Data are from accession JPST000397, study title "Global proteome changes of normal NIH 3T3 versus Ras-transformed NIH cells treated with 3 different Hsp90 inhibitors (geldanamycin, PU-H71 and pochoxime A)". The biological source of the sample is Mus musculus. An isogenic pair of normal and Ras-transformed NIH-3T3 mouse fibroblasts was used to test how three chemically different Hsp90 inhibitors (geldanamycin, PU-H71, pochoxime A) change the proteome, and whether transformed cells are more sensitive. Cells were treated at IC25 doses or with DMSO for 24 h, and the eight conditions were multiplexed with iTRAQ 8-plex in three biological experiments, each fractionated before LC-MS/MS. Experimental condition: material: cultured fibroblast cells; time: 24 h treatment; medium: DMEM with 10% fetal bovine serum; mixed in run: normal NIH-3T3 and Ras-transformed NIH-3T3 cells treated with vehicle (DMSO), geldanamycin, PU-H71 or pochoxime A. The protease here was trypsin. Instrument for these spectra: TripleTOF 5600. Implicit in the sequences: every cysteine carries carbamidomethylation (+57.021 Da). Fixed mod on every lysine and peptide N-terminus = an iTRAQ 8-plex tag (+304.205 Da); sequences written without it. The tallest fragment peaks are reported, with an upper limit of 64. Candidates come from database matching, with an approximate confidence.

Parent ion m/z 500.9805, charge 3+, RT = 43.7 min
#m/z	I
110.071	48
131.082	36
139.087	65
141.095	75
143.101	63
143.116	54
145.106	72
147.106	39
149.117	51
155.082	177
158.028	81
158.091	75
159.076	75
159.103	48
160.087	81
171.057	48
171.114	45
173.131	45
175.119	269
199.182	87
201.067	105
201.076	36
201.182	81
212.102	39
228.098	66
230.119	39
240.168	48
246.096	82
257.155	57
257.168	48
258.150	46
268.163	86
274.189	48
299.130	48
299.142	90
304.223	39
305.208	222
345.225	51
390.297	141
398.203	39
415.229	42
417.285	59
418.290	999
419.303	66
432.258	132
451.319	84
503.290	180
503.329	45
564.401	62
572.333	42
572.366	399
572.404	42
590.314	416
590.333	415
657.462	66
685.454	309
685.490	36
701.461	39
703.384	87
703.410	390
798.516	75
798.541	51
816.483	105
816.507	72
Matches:
1. IPGIIISASAVR 99%
Formula: C61[13C]7H121N18[15N]O18; Monoisotopic mass: 1499.9342 Da; Precursor mass error: -9.7 ppm; Matched intensity: 57%; Protein match: DNA replication licensing factor MCM5 (Mcm5, P49718); Position in protein: 151-162; Order not fixed by the main ion series: P2-G3
Labelled peaks: {"SA-CO internal": 131.08, "GI-CO internal": 143.12, "PG internal": 155.08, "y1-NH3": 158.09, "SA internal": 159.08, "GI internal": 171.11, "y1": 175.12, "y2": 274.19, "y3": 345.23, "a1": 390.30, "y4-NH3": 415.23, "b1": 418.29, "y4": 432.26, "y5": 503.29, "b3": 572.37, "y6": 590.33, "a4": 657.46, "b4": 685.45, "y7": 703.41, "b5": 798.54, "y8": 816.48}